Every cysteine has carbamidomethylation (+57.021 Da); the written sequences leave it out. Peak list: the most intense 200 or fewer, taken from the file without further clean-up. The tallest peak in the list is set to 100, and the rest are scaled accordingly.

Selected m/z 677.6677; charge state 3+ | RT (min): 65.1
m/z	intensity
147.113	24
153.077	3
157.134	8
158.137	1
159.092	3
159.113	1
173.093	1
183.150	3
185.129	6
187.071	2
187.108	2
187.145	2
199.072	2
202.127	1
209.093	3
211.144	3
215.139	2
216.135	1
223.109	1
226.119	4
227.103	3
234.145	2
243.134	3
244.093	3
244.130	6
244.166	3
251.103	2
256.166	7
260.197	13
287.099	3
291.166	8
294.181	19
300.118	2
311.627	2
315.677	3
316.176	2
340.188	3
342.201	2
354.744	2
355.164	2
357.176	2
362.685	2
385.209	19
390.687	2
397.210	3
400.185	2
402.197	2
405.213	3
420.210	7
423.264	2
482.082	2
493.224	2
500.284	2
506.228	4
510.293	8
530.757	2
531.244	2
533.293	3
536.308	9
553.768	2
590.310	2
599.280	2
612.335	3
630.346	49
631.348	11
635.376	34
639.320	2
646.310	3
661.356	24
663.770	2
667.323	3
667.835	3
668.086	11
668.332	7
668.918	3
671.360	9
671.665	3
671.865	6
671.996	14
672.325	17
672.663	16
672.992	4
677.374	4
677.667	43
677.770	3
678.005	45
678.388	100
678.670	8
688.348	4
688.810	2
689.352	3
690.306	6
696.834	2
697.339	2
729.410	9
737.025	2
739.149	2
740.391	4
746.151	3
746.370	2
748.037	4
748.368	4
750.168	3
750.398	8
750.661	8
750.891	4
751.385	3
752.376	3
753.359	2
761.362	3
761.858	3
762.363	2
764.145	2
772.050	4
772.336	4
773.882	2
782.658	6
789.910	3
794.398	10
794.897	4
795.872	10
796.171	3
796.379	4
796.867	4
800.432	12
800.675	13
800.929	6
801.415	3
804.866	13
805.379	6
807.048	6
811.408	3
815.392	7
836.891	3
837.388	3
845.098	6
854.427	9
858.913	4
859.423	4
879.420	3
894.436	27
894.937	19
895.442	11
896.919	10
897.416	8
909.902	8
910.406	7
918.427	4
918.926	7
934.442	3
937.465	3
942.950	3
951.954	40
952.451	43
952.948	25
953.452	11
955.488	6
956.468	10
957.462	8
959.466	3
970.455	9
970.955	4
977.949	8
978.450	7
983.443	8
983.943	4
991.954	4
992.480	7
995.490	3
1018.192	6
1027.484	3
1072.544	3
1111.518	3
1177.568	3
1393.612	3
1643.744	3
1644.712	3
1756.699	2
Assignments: y1 (147.113); a2 (216.135); b2-H2O (226.119); b2-NH3 (227.103); b2 (244.130); y2 (260.197); y3 (423.264); y4 (510.293); b9 2+ (553.768); b11 2+ (646.310); y11 2+ (671.360); parent-H2O 3+ (671.665); y11 2+ iso1 (671.865); parent-NH3 3+ (671.996); parent-NH3 3+ iso1 (672.325); parent-NH3 3+ iso2 (672.663); parent-NH3 3+ iso3 (672.992); parent 3+ (677.667); parent 3+ iso1 (678.005); b12 2+ (696.834); b12 2+ iso1 (697.339); y6 (740.391); b13 2+ (761.362); b13 2+ iso1 (761.858); b13 2+ iso2 (762.363); y13 2+ (794.398); y13 2+ iso1 (794.897); b14-H2O 2+ (795.872); b14-H2O 2+ iso1 (796.379); b14 2+ (804.866); y7-NH3 (837.388); y7 (854.427); y14 2+ (858.913); y15 2+ (894.436); y15 2+ iso1 (894.937); y15 2+ iso2 (895.442); b16-NH3 2+ (934.442); b16 2+ (942.950); y16 2+ (951.954); y16 2+ iso1 (952.451); y16 2+ iso2 (952.948); y16 2+ iso3 (953.452); b8 (959.466); y9 (1072.544); b10 (1177.568)
First choice: KDAEMDRIFANTESYLK, 99%
Chemical formula: C88H139N23O30S
Intensity explained: 39%
Bond coverage: 14 of 16

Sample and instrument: Biological source: Homo sapiens. Conditions of this sample: strain: U2OS; treatment: hydroxyurea; time: 2 h; extract: His10-SUMO-2 conjugate purification (denaturing). Enzymatic digestion was performed using trypsin. Fragmented using HCD.